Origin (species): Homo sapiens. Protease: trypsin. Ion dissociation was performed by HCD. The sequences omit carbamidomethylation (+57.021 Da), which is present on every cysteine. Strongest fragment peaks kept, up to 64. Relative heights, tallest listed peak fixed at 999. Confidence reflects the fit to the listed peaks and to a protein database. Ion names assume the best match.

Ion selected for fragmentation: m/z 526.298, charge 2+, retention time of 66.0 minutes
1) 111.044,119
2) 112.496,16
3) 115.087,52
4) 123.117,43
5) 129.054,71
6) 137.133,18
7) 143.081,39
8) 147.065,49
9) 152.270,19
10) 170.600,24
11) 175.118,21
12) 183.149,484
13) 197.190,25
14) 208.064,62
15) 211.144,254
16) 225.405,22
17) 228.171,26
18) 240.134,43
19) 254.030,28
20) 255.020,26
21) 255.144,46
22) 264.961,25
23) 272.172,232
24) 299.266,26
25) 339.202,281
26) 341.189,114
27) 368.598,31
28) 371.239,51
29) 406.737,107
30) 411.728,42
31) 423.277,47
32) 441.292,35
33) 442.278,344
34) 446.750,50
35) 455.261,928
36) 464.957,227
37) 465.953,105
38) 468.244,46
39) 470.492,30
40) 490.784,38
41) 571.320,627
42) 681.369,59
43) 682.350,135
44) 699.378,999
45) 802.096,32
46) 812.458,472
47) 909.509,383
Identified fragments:
ion	m/z
y1 +R	175.118
y2 +P	272.172
y3 +V	371.239
y4 +A	442.278
y5 +E	571.320
y6 +Q	699.378
y7 +L	812.458
y7++	406.737
y8 +P	909.509
y8++	455.261
y9++ +A	490.784
b2 +AA	143.081
b3 +P	240.134
y2-NH3	255.144
y6-NH3	682.350
y6-H2O++	341.189
y8-NH3++	446.750
a2	115.087
int. PL-CO	183.149
int. PL	211.144
int. PLQ	339.202
int. PLQE	468.244
Sequences that fit:
  AAPLQEAVPR, 99%
Modified residues: none
Theoretical neutral mass: 1050.5822 Da
Explained intensity: 83%
Backbone bonds with an ion: 9 of 9
Protein match: Rho GTPase-activating protein 8 (ARHGAP8, P85298)
Protein positions: 432-441
Species: Homo sapiens
Stretches of unproven order: none